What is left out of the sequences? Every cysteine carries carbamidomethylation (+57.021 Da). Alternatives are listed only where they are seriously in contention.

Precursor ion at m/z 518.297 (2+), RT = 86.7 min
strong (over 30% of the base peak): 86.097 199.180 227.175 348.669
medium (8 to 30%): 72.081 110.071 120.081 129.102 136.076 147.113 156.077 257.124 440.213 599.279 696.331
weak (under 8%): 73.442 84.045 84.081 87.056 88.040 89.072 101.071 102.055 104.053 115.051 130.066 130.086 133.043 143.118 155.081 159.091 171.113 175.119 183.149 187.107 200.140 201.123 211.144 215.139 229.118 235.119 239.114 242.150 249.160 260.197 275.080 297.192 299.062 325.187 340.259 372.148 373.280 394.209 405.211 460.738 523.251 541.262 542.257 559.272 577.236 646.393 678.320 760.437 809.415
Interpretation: LILPGGIDTH
How sure: confident
Elemental formula: C47H78N12O14
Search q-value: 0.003
Precursor neutral mass: 1034.579 Da
Peptide ends: one end was not made by the enzyme
Interpreted peaks: 86.097 immonium L/I, 87.056 GG-CO internal, 88.040 immonium D, 110.071 immonium H, 115.051 GG internal, 143.118 GI-CO internal, 155.081 PG internal, 156.077 y1, 171.113 GI internal, 183.149 LP-CO internal, 199.180 a2, 201.123 ID-CO internal, 211.144 LP internal, 227.175 b2, 229.118 ID internal, 239.114 y2-H2O, 257.124 y2, 325.187 LPGG internal, 340.259 b3, 348.669 y7 2+, 372.148 y3, 405.211 y8 2+, 440.213 PGGID internal, 541.262 PGGIDT internal, 542.257 y5, 599.279 y6, 678.320 y7-H2O, 696.331 y7, 809.415 y8

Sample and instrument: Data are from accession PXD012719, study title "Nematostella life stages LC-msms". Sample: Nematostella vectensis. The enzyme used for digestion was trypsin. Fragmentation by HCD; spectra measured on Q Exactive.